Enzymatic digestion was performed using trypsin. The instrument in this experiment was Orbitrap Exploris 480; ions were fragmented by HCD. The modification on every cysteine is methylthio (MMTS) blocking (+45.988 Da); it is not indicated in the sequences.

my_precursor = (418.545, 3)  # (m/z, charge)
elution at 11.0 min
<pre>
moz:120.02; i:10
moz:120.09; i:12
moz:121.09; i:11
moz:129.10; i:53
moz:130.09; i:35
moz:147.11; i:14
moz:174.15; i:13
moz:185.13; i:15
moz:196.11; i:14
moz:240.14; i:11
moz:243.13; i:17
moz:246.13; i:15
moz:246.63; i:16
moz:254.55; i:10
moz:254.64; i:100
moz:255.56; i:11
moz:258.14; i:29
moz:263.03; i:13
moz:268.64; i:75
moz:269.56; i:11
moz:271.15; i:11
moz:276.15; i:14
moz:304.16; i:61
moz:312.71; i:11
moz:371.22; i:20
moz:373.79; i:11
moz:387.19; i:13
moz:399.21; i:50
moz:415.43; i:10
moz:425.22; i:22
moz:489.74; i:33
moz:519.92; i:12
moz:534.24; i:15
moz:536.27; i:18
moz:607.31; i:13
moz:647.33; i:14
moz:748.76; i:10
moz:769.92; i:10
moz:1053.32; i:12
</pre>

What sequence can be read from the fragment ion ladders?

Converting the precursor at m/z 418.545 (3+) to neutral mass gives 1252.613 Da.

From the C-terminus, the y series, with water plus one proton (19.018) as its origin:
y1 147.11: +128.09 = K
y2 276.15: +129.04 = E
y4 534.24: +258.09 = maybe E + E
y5 647.33: +113.09 = L/I
Interval from the last y ion to the full peptide (MH+): 606.29 = a gap that this step does not resolve

b series | from N-terminus | start H+ (1.007):
b2 271.15: +270.14 = tentatively N + R, order unknown
b3 399.21: +128.06 = Q
b4 536.27: +137.06 = H
b5 607.31: +71.04 = A

So far the sequence reads <gap 270.14>QHAL<gap 258.09>EK, with masses in place of the unread parts. L = Leu or Ile.

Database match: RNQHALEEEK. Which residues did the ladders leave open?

- RN: calculated 270.144, observed 270.14
- EE: calculated 258.085, observed 258.09
The whole peptide comes to 1252.616 Da, against 1252.613 measured.

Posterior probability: 0.99
Explained peaks:
268.64 → b4^2
304.16 → b5^2
129.10 → y1-H2O
399.21 → b3
130.09 → y1-NH3
489.74 → b8^2
258.14 → y2-H2O
425.22 → b7^2
371.22 → a3
536.27 → b4
243.13 → internal LE
185.13 → internal AL
534.24 → y4
276.15 → y2
647.33 → y5
147.11 → y1
607.31 → b5
387.19 → y3-H2O
271.15 → b2